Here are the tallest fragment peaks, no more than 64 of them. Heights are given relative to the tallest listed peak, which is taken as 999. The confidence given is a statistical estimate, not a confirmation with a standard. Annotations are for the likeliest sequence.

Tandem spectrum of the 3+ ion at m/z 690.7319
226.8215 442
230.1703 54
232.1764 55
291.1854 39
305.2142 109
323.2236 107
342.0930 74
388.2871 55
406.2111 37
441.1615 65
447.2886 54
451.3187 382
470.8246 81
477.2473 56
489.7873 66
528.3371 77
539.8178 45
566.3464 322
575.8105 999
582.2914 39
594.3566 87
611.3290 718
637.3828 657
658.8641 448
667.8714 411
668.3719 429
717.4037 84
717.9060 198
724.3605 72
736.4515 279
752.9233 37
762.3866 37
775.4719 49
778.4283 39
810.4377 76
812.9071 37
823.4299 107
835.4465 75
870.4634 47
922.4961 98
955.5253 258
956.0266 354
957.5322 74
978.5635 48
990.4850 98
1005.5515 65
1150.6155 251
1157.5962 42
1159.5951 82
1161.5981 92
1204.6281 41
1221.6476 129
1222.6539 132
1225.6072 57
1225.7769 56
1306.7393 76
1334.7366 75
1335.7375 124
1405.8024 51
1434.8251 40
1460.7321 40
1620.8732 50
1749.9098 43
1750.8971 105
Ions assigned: 451.3187 (y1 +K(tmtpro)), 566.3464 (y2 +D), 637.3828 (y3 +A), 736.4515 (y4 +V), 323.2236 (b3(2+) +(tmtpro)-RAI), 978.5635 (b6 +FGE), 489.7873 (b6(2+)), 1150.6155 (b8 +GD), 575.8105 (b8(2+)), 1221.6476 (b9 +A), 611.3290 (b9(2+)), 1334.7366 (b10 +L), 667.8714 (b10(2+)), 717.4037 (b11(2+) +V), 752.9233 (b12(2+) +A), 810.4377 (b13(2+) +D), 775.4719 (b4-17), 1204.6281 (b9-17), 658.8641 (b10-18(2+)), 1306.7393 (a10), 305.2142 (intact tag), 668.3719 (b10(2+) iso1), 1222.6539 (b9 iso1)
Matches:
  (tmtpro)-RAIFGEGDALVADK(tmtpro) (prob. 75%)
  (tmtpro)-RAIFEGGDALVADK(tmtpro) (prob. 20%)
The order of two neighbouring residues is in doubt.
Precursor neutral mass: 2069.174 Da

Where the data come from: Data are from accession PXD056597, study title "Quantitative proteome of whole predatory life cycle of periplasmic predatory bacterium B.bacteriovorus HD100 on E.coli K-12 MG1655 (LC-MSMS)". Species of origin: Bdellovibrio bacteriovorus HD100. Protein cleavage by trypsin. Spectra were acquired on Orbitrap Fusion Lumos.